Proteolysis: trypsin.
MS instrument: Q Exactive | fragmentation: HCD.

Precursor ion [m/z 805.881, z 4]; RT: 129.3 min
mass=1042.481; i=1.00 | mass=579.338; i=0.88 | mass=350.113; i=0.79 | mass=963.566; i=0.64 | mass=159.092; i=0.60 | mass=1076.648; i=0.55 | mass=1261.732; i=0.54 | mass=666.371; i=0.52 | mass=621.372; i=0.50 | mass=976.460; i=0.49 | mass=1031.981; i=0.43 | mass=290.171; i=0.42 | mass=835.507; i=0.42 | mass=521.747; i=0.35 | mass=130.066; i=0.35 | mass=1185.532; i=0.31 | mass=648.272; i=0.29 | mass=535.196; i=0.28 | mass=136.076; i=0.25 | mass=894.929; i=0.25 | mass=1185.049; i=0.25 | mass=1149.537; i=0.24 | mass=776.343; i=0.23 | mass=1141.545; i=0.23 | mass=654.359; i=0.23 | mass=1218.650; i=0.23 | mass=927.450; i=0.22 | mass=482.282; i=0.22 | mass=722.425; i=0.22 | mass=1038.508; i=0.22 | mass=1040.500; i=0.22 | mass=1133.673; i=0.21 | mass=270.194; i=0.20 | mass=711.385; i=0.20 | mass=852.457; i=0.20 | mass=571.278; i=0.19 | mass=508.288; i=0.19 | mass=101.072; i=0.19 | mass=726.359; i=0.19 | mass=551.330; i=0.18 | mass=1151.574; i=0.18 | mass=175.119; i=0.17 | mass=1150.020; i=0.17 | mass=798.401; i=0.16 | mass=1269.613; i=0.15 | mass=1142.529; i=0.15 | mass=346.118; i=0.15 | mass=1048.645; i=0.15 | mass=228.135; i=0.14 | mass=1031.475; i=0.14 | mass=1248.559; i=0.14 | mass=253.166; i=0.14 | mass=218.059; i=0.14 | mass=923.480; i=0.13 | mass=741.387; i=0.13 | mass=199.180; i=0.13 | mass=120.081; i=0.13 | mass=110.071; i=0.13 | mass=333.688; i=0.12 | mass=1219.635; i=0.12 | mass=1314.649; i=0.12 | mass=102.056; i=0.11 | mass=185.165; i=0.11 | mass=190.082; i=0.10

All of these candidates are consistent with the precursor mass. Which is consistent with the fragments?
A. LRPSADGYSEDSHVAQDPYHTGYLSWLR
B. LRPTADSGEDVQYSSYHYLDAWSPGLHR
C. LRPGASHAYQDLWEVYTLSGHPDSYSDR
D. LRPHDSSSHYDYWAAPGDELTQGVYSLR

Option B.

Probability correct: 99%
Interpreted peaks: imm(Q) at 101.07 | imm(E) at 102.06 | imm(H) at 110.07 | imm(Y) at 136.08 | imm(W) at 159.09 | y1 at 175.12 | int. VQ at 228.14 | b2-17 at 253.17 | b2 at 270.19 | y5^2 at 290.17 | y6^2 at 333.69 | y4 at 482.28 | b10^2 at 521.75 | b11^2 at 571.28 | y5 at 579.34 | b6 at 654.36 | y6 at 666.37 | y12^2 at 726.36 | b7 at 741.39 | b8 at 798.40 | y7 at 852.46 | y15^2 at 894.93 | y8 at 923.48 | b9 at 927.45 | y16^2 at 976.46 | y17-18^2 at 1031.48 | y17-17^2 at 1031.98 | y9 at 1038.51 | y17^2 at 1040.50 | b10 at 1042.48 | b11 at 1141.55 | b20^2 at 1149.54 | y10 at 1151.57 | b21^2 at 1185.05 | b12 at 1269.61 | y11 at 1314.65